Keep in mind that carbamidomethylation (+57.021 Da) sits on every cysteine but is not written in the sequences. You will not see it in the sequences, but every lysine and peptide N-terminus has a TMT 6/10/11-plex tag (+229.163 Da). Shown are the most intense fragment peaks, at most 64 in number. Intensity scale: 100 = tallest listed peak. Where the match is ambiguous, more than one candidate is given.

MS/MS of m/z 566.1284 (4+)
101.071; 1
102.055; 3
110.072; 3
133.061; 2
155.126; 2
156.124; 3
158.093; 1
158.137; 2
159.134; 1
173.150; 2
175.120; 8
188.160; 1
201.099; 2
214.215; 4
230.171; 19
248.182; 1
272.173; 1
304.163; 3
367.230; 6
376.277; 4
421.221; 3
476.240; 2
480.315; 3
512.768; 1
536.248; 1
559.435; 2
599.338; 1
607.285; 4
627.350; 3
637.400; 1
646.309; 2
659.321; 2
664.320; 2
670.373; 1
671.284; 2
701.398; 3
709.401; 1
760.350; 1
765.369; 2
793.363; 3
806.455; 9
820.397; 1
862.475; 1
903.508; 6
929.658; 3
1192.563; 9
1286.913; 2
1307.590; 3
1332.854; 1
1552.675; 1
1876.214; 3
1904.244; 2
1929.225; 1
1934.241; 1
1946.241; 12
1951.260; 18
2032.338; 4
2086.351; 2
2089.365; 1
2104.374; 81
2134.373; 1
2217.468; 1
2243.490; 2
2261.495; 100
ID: KSTAEKPKVK
Match confidence: 0.90
Modified residues: only the fixed ones | Monoisotopic mass: 2260.4857 Da | Share of listed intensity explained: 35% | Bond coverage: 3 of 9 | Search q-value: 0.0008 | Source protein: DNA (cytosine-5)-methyltransferase 3A (DNMT3A, Q9Y6K1) | Position in protein: 459-468 | Organism: Homo sapiens | Precursor neutral mass: 2260.484 Da | Stretches of unproven order: K1-E5, P7-V9
Ions assigned: 102.055: imm. E | 230.171: intact tag | 376.277: y1 | 559.435: a1 | 929.658: y4 | 1286.913: y5 | 1332.854: b6 | 2261.495: p

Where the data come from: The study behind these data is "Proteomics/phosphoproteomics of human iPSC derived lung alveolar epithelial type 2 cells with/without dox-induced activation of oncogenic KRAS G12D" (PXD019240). Sample organism: Homo sapiens. Sample details: strain: iPSC line with NKX2-1 GFP and SFTPC tdTomato reporters; material: iPSC-derived alveolar epithelial type 2 cells; genotype: doxycycline-inducible KRAS G12D in AAVS1; extract: whole proteome; tmt mix: doxycycline vs vehicle. Digestion enzyme: trypsin. Source instrument: Q Exactive HF-X. Peaks come from MaxQuant's processed lists, in which most multiply charged fragments are given as 1+.